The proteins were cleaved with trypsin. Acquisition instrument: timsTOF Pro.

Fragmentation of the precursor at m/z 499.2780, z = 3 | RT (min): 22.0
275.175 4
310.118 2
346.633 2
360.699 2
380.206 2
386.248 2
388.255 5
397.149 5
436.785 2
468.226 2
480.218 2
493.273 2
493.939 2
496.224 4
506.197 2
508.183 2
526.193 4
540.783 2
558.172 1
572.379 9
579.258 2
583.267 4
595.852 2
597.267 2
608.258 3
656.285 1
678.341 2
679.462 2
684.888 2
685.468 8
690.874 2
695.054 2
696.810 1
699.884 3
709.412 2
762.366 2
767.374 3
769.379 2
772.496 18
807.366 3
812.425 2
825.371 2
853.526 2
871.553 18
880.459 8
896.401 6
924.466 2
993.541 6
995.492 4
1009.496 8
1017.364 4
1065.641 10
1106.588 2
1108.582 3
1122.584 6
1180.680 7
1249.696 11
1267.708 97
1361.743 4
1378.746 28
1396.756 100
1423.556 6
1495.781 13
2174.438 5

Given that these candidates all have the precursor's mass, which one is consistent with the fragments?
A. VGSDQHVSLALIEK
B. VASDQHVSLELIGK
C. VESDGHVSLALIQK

C
b and y ions with a match: 1 for A, 1 for B and 12 for C.

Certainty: 99%
Ions assigned: y13+ at 1396.756, y12+ at 1267.708, y13-H2O+ at 1378.746, y7+ at 772.496, y8+ at 871.553, y12-H2O+ at 1249.696, y10+ at 1065.641, y5+ at 572.379, y6+ at 685.468, y11+ at 1180.680, y3+ at 388.255, int. SDGH at 397.149, y2+ at 275.175, b10+ at 995.492, b11+ at 1108.582, precursor-H2O+++ at 493.273, int. DGH at 310.118, b9+ at 924.466